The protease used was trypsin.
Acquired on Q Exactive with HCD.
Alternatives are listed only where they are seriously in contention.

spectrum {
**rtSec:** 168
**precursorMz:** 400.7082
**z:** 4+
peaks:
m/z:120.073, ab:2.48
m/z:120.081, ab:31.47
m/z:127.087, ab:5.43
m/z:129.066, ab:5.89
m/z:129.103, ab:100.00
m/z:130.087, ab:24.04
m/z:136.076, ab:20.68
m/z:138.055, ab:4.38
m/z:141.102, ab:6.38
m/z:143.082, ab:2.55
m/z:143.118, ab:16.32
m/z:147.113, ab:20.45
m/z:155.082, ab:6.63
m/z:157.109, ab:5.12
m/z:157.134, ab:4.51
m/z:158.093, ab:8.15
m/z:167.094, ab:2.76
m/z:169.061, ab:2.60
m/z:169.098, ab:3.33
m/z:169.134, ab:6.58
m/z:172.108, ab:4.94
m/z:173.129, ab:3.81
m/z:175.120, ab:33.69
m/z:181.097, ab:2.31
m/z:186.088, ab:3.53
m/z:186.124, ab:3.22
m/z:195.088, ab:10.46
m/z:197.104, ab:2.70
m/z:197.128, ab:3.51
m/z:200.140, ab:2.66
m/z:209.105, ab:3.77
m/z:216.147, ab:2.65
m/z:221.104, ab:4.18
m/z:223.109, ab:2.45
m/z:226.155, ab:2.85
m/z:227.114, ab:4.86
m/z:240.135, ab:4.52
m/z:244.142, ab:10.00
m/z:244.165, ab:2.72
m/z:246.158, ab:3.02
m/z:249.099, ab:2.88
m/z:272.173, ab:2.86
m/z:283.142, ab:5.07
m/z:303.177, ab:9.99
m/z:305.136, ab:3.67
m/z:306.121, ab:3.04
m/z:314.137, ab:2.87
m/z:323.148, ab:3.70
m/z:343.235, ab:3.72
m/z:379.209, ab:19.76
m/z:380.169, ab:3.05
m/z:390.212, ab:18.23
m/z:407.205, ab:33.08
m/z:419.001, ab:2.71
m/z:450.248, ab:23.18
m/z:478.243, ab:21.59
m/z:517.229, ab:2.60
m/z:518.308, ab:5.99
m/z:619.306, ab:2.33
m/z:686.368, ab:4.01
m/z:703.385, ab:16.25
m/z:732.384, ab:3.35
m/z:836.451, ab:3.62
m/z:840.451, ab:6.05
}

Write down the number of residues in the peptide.
It contains 15 residues.

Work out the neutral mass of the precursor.
A neutral mass of 1598.804 Da follows from (m/z − 1.00728) × 4.

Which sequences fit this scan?
RSYAPGQHGQKSGAR
Posterior probability: 0.99
Not ruled out: none

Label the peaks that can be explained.
136.08 (imm Y), 157.11 (y1-H2O), 158.09 (y1-NH3), 175.12 (y1), 216.15 (a2), 227.11 (b2-NH3), 244.14 (b2), 246.16 (y2), 283.14 (int(PGQ)), 303.18 (y3), 323.15 (int(GQH)), 379.21 (a3), 380.17 (int(GQHG)), 390.21 (y4), 407.21 (b3), 450.25 (a4), 478.24 (b4), 518.31 (y5), 686.37 (y7-NH3), 703.39 (y7), 840.45 (y8)

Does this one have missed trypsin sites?
Number missed: 2, directly after R1 and K11.

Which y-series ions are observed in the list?
y1, y2, y3, y4, y5, y7 and y8.

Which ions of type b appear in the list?
b2, b3 and b4.